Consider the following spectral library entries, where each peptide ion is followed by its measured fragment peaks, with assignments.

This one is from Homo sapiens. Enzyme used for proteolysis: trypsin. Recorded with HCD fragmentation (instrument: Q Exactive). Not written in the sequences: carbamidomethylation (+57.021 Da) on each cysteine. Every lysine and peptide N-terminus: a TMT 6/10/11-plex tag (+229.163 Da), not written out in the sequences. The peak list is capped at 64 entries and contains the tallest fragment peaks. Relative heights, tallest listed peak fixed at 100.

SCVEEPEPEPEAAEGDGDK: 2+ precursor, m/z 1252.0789
136.649 6
138.054 8
175.786 8
179.472 5
187.880 6
188.116 6
204.171 7
218.293 6
227.103 10 EP internal
230.170 54 tag ion
321.669 9
351.332 9
376.275 47 y1
420.344 9
455.402 9
472.859 9
477.232 21 b2
520.006 9
548.324 40 y3
576.300 12 b3
671.747 10
705.343 49 b4
720.372 18 y5
806.391 34 a5
834.384 100 b5
931.527 12
991.490 19 y8
1060.483 14 b7
1217.578 20 y10
1443.672 17 y12
1669.779 12 y14
1670.775 21 y14 isotope
Match confidence: near certain

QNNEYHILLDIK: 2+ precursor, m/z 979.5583
138.055 39
155.126 3
168.065 9
173.150 8
176.160 4
186.076 7
186.153 3
204.087 12
230.170 80 tag ion
247.197 3
248.181 18
251.150 4 HI internal
315.260 3
330.234 11 a1
358.228 23 b1
366.139 3
375.255 3
376.276 53 y1
472.270 14 b2
489.360 100 y2
494.245 3
508.244 19 b6^2
558.320 4 a3
564.786 5 b7^2
586.314 15 b3
592.345 3
604.386 26 y3
658.258 3
670.335 2
687.360 26 a4
715.357 52 b4
715.418 3
717.469 23 y4
735.382 8 b10^2
771.346 4
830.556 41 y5
850.426 16 a5
878.420 53 b5
943.641 21 y6
970.461 3
970.552 4 p-18^2
971.040 15 p-17^2
987.483 24 a6
998.456 4 b6-17
1014.473 3
1015.479 66 b6
1080.700 15 y7
1100.572 4 a7
1111.531 3 b7-17
1128.560 25 b7
1183.041 7
1241.647 24 b8
1243.765 13 y8
1315.650 3
1354.709 7
1400.221 3
1469.759 33 b10
1494.651 3
1559.199 2
1785.977 4
1786.955 4
1800.982 11
1803.477 3
1803.999 23
Match confidence: near certain

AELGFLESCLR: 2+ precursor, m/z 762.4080
120.081 17 Imm-F
133.043 11 Imm-C(cam)
136.075 5
138.055 7
156.113 6
158.092 13 y1-17
175.119 47 y1
176.160 6
186.153 6
188.160 12
204.087 3
215.139 3 EL-28 internal
230.170 100 tag ion
243.134 11 EL internal
246.127 9 CL-28 internal
248.070 12 SC internal
248.180 8
270.144 5
271.176 15 y2-17
273.212 26 a1
274.122 5 CL internal
288.204 9 y2
301.207 34 b1
318.181 7 LGF internal
359.102 7
376.275 5
402.255 22 a2
429.212 7
430.250 68 b2
431.206 9 y3-17
447.224 5 ELGF internal
515.339 9 a3
518.234 8 y4-17
535.266 50 y4
543.334 21 b3
600.356 45 b4
664.306 8 y5
716.904 5
719.430 21 a5
741.399 3
747.424 73 b5
753.402 9 p-18^2
777.391 13 y6
832.510 5 a6
860.507 33 b6
924.462 8 y7
961.555 5 a7
981.482 32 y8
989.552 30 b7
1058.569 8 b8-18
1076.579 13 b8
1094.567 46 y9
1145.604 5
1205.605 6 y10-18
1218.605 6 b9-18
1223.608 24 y10
1236.617 7 b9
1294.644 21
1348.660 12
1349.666 13
1351.672 8
1365.682 30
1366.680 88
1369.692 39
Match confidence: near certain

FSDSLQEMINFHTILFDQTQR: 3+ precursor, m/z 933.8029
120.081 16 Imm-F
175.119 22 y1
228.134 5 IN internal
230.170 30 tag ion
239.113 9 HT internal
257.139 6 FH-28 internal
258.108 17 QE internal
285.135 14 FH internal
286.151 5 y2-17
349.243 6 a1
359.174 5 MIN internal
376.275 8
377.239 13 b1
381.205 8
386.182 6 FHT internal
390.211 11
404.225 6 y3
454.240 16 y7^2
464.271 7 b2
482.214 6
514.272 6 y4-18
515.256 9 y4-17
518.761 29
532.284 74 y4
579.297 49 b3
620.825 14 y10-18^2
629.831 5 y10^2
647.312 16 y5
648.318 18 b4-18
666.329 55 b4
751.420 15 a5
761.402 8 b5-18
763.418 5
771.379 8
779.414 69 b5
794.378 30 y6
817.396 6
834.459 7
876.439 5
879.477 7 a6
881.426 7 b13-18^2
890.432 13 b13^2
907.467 91 b6
1008.521 12 a7
1020.548 42 y8
1035.516 6
1036.514 100 b7
1077.565 5
1103.583 6 y9-18
1121.594 68 y9
1131.579 7
1139.565 7 a8
1167.554 54 b8
1240.642 5 y10-18
1241.637 5 y10-17
1258.653 33 y10
1280.633 13 b9
1394.678 25 b10
1405.733 13 y11
1502.739 6 y12-17
1519.767 17 y12
1541.746 8 b11
2853.120 8
2853.672 5
Match confidence: near certain